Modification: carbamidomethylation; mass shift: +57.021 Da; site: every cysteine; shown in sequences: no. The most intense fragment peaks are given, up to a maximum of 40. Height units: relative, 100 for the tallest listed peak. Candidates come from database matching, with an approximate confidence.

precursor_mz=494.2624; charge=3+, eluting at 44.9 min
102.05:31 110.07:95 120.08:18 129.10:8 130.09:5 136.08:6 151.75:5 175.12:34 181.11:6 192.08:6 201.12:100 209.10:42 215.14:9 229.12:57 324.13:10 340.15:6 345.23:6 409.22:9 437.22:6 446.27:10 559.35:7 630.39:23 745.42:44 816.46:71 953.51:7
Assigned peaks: 175.12 [y1+ +R] | 345.23 [y3+ +AV] | 446.27 [y4+ +T] | 559.35 [y5+ +L] | 630.39 [y6+ +A] | 745.42 [y7+ +D] | 816.46 [y8+ +A] | 953.51 [y9+ +H] | 229.12 [b2+ +VE] | 201.12 [a2+] | 181.11 [int. AH-CO] | 209.10 [int. AH] | 215.14 [int. LT] | 324.13 [int. DAH] | 102.05 [Imm-E] | 110.07 [Imm-H]
Top candidate: VELDAHADALTAVR
Estimated probability: 0.99
Next best: n/a
Modifications: none; Monoisotopic mass: 1479.7682 Da; Matched intensity: 89%; Bonds covered: 9 of 13; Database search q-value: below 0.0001

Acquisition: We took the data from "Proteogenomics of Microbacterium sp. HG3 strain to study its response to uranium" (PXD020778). The biological source of the sample is Microbacterium sp. The sample: strain: HG3. The peptides come from proteins digested with trypsin. MS/MS acquired on Q Exactive HF.